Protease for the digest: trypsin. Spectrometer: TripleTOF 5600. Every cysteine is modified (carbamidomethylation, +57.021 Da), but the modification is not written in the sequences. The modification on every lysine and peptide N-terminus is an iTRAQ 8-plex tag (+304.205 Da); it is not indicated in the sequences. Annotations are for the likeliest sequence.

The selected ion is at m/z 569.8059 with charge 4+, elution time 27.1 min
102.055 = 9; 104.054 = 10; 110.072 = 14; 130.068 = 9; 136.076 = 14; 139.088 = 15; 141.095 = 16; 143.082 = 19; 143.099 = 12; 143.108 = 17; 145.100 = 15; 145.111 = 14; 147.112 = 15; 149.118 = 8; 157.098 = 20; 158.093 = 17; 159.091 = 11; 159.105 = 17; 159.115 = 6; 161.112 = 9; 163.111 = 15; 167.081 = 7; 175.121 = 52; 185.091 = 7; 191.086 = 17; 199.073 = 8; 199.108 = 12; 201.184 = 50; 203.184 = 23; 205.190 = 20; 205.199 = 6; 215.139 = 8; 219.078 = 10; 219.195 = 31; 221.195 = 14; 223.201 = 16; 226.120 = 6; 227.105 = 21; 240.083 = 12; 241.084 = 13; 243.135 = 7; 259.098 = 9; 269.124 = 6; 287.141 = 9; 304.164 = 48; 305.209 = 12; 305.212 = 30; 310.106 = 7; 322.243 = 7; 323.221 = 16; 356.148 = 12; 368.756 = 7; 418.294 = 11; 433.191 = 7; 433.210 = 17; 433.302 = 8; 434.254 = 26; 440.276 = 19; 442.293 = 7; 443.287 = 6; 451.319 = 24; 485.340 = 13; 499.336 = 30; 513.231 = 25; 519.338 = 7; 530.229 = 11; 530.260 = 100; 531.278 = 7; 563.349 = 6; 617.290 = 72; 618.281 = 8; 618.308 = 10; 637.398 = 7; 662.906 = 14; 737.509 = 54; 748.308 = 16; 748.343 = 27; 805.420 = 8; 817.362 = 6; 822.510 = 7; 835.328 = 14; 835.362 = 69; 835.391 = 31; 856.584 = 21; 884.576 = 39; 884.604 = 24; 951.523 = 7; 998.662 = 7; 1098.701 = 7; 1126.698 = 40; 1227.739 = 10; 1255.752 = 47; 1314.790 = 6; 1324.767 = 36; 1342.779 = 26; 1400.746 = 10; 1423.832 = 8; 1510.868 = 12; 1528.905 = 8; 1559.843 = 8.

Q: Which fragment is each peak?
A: y1+ +R = 175.12; y2+ +E = 304.16; y3+ +E = 433.21; y4+ +P = 530.26; y5+ +S = 617.29; y6+ +M = 748.34; y7+ +S = 835.36; b1+ +K = 737.51; b2+ +F = 884.58; b3++ +L = 499.34; b4+ +E = 1126.70; b5+ +E = 1255.75; b6+ +S = 1342.78; b8+ +VS = 1528.91; y1-NH3+ = 158.09; y4-NH3+ = 513.23; y7-H2O+ = 817.36; b6-H2O+ = 1324.77; b7-H2O+ = 1423.83; b8-H2O+ = 1510.87; a2+ = 856.58; a6+ = 1314.79; int. SP-CO = 157.10; int. SP-H2O = 167.08; int. SP = 185.09; int. SM-CO = 191.09; int. LE-CO = 215.14; int. SM = 219.08; int. LE = 243.14; int. PEE = 356.15; imm. E = 102.06; imm. M = 104.05; cleaved tag = 305.21

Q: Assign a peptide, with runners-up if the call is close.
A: KFLEESVSMSPEER
Confidence in the match: secure
Alternative assignments: none found

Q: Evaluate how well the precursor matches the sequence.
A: m/z (calc) = 569.8068; error = -1.5 ppm.